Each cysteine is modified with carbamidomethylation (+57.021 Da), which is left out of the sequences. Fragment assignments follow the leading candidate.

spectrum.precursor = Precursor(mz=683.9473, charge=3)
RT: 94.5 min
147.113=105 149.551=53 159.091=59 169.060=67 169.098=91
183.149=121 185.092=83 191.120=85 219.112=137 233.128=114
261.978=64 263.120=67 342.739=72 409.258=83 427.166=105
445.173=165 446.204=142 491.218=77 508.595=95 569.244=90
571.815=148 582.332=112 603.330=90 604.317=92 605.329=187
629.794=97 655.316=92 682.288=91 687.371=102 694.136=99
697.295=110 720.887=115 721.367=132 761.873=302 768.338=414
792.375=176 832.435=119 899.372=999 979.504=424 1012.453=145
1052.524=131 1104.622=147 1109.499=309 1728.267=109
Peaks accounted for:
147.113  y1+ +K
569.244  y4+ +CFD
697.295  y5+ +Q
768.338  y6+ +A
899.372  y7+ +M
1012.453  y8+ +I
1109.499  y9+ +P
First choice: ETMCSSMNPIMAQCFDK [fairly high]
PTMs: only the fixed ones; Chemical formula: C82H132N22O29S5; Monoisotopic mass: 2048.8134 Da; Cleavages seen: 7 of 16; Protein match: Unconventional myosin-Ic (Myo1c, Q9WTI7); Protein positions: 572-588; Precursor neutral mass: 2048.820 Da; Order taken from the database: E1-N8, C14-D16

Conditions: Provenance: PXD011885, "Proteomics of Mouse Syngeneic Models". The material is from Mus musculus. Sample conditions: strain: LLCsr; tumor type: lung cancer; extract: membrane-enriched fraction. The protease here was trypsin. Instrument = Q Exactive; fragmentation = HCD.